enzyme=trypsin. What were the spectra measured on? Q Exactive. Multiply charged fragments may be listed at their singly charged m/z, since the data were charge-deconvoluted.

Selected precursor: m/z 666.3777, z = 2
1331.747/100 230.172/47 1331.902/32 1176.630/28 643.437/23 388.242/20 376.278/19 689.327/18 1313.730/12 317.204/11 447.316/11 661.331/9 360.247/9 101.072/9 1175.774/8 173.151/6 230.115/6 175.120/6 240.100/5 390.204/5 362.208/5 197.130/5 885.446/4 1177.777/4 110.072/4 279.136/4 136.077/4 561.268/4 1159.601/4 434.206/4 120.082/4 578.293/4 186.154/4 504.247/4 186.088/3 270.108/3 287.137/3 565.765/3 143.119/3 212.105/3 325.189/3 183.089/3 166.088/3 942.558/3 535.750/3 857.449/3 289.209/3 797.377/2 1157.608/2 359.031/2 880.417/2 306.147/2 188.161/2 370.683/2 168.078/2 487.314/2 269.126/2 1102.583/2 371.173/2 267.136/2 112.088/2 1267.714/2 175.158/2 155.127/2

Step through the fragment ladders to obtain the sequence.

The neutral mass calculated from the precursor m/z 666.3777 and charge 2+ is 1330.741 Da.

y series, reading in from the C-terminus, initial value water plus a proton (19.018):
y1 376.278: +357.260 = K(+229.16)
y2 447.316: +71.038 = A
y4 643.437: +196.121 = tentatively P + V, order unknown
y ion 942.558: +299.121 = a gap, left open
Gap between the last y ion and the whole peptide (MH+): 389.19 = C(+57.02) with the terminal +229.16

The b series goes from the N-terminus, and its starting value is a proton (1.007):
b1 390.204: +389.197 = C(+57.02) with the terminal +229.16
b2 504.247: +114.043 = N
b3 561.268: +57.021 = G
b4 689.327: +128.059 = Q
b6 885.446: +196.119 = tentatively P + V, order unknown
Remaining mass between the last b ion and MH+ - H2O: 428.29 = tentatively A + K(+229.16), order unknown

These singly charged ions give only part of the sequence: (+229.16)-C(+57.02)NGQ[gap 196.119]AK(+229.16).

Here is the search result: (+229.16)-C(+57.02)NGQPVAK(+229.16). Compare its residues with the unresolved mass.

PV weighs 196.121, for the gap of 196.119.
The whole peptide comes to 1330.743 Da, against 1330.741 measured.

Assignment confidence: 0.99
Assignments:
101.072  Imm-Q
230.172  whole tag
362.208  a1
376.278  y1
390.204  b1
447.316  y2
504.247  b2
561.268  b3
643.437  y4
661.331  a4
689.327  b4
857.449  a6
885.446  b6
942.558  y7